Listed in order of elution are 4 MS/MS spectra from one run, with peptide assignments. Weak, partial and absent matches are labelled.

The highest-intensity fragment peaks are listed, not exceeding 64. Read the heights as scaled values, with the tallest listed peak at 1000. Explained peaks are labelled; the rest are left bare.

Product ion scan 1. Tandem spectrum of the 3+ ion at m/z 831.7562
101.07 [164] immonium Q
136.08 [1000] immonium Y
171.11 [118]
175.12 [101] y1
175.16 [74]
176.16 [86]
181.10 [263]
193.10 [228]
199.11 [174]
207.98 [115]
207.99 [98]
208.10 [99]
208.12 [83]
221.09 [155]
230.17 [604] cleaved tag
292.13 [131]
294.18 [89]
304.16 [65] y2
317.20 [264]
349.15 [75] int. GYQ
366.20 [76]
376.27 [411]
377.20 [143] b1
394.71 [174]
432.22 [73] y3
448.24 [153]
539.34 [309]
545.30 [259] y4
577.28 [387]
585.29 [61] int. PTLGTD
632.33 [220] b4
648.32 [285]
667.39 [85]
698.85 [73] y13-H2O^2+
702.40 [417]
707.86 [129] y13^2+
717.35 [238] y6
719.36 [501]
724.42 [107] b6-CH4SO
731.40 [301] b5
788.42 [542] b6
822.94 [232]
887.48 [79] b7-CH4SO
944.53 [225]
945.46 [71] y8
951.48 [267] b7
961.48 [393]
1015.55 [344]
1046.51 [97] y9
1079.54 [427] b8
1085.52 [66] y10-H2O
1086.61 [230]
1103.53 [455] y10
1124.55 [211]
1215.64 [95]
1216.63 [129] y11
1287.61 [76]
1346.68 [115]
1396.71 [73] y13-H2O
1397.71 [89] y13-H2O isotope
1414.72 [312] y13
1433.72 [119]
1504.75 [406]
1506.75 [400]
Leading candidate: [+229.1629]-M[+15.9949]PSAVGYQPTLGTDLGDLQER
Certainty: 0.99
Apparently also in the isolation window: [+229.1629]-SMEAALEYYK[+229.1629] (2+), giving y1 376.27, b2 448.24, y2 539.34, b3 577.28, b4 648.32, y3 702.40, b5 719.36, y5 944.53, b7 961.48, y7 1086.61, b8 1124.55, y8 1215.64, b9 1287.61, y9 1346.68

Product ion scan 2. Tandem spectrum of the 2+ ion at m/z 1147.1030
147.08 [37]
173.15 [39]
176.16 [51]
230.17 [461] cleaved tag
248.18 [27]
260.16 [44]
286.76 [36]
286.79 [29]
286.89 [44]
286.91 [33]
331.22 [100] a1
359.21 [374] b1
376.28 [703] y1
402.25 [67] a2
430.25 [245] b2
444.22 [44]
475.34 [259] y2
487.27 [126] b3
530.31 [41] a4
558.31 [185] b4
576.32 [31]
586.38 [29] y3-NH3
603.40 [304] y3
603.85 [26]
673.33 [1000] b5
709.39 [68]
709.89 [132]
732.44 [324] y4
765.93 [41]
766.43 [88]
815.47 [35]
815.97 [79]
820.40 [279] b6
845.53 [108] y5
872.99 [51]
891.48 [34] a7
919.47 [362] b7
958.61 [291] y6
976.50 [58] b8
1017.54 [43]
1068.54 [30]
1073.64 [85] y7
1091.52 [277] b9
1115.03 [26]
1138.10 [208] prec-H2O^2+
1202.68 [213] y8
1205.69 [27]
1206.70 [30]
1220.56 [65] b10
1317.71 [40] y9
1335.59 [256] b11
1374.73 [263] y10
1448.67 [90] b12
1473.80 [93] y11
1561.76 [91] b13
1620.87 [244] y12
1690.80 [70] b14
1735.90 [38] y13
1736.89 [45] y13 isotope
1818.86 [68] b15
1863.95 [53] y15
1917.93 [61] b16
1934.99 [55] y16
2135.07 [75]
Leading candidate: [+229.1629]-EAGADFVGDEDLIEQVK[+229.1629]
Certainty: 0.99

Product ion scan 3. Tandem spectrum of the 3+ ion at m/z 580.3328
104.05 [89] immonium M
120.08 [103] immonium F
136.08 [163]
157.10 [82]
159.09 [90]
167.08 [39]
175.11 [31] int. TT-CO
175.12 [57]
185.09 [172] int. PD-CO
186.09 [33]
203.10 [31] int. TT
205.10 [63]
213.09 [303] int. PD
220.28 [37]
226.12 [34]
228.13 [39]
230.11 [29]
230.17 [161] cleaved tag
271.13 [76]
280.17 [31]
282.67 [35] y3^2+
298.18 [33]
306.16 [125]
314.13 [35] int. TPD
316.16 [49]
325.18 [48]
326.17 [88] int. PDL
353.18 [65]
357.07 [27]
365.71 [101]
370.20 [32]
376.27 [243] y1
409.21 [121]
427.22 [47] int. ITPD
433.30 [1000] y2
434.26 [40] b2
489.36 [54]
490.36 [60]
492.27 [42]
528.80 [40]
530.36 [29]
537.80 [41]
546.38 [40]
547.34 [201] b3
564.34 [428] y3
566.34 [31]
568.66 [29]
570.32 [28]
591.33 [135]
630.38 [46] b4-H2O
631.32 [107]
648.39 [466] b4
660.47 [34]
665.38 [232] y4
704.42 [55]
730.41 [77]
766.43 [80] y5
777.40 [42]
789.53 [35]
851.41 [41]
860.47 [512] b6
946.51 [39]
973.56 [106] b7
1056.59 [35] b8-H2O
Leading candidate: [+229.1629]-FGITPDLTTMGK[+229.1629]
Certainty: 0.99

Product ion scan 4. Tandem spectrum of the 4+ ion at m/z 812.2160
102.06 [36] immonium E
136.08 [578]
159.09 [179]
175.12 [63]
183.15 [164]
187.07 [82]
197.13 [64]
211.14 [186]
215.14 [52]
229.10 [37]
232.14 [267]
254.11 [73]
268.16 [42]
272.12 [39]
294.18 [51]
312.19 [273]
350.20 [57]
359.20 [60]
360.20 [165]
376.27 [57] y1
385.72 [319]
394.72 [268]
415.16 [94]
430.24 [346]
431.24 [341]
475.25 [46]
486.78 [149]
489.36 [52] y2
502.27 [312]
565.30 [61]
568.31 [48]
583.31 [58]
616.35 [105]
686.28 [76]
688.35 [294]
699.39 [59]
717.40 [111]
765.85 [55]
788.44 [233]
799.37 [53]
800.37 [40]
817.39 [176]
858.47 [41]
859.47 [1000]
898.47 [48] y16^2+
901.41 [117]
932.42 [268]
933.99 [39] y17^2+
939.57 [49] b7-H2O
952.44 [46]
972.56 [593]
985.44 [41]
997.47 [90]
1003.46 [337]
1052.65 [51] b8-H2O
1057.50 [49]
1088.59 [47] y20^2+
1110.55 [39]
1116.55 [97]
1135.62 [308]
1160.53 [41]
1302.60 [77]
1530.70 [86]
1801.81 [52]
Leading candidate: [+229.1629]-LIVESVSIPVIASGGAGNPQHMADALIK[+229.1629]
Certainty: 0.60

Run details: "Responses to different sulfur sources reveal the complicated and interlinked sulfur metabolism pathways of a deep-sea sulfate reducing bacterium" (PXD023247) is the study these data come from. The sample was prepared from Oceanidesulfovibrio marinus. The proteins had been digested by trypsin. The measurements used Q Exactive Plus as the mass spectrometer and HCD for fragmentation.